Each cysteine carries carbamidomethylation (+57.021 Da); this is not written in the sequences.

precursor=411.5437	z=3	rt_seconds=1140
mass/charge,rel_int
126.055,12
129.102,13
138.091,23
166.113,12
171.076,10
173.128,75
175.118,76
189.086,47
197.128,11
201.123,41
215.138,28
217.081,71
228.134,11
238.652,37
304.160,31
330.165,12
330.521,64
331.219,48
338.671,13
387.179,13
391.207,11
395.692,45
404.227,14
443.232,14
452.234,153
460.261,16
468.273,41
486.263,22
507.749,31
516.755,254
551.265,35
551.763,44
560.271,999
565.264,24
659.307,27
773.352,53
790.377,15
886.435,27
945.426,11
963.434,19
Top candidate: ISELNSEERR - secure
Modified residues: none
Elemental formula: C49H85N17O20
Precursor error: -5.2 ppm
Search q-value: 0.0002
Measured neutral mass: 1231.609 Da
Residues whose order the peaks leave open: S6-E7
Ions assigned: 166.113: y2(2+), 173.128: a2, 175.118: y1, 189.086: int. SE-CO, 201.123: b2, 217.081: int. SE, 228.134: int. LN, 330.165: b3, 331.219: y2, 338.671: y5(2+), 387.179: y6-NH3(2+), 395.692: y6(2+), 443.232: y3-NH3, 452.234: y7(2+), 460.261: y3, 507.749: y8-H2O(2+), 516.755: y8(2+), 551.265: y9-H2O(2+), 551.763: y9-NH3(2+), 560.271: y9(2+), 659.307: y5-NH3, 790.377: y6, 886.435: y7-NH3

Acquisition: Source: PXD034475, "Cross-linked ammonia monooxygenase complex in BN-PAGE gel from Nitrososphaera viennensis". The sample was taken from Nitrososphaera viennensis EN76. Enzyme used for proteolysis: trypsin. Instrument and fragmentation method: Q Exactive HF, HCD.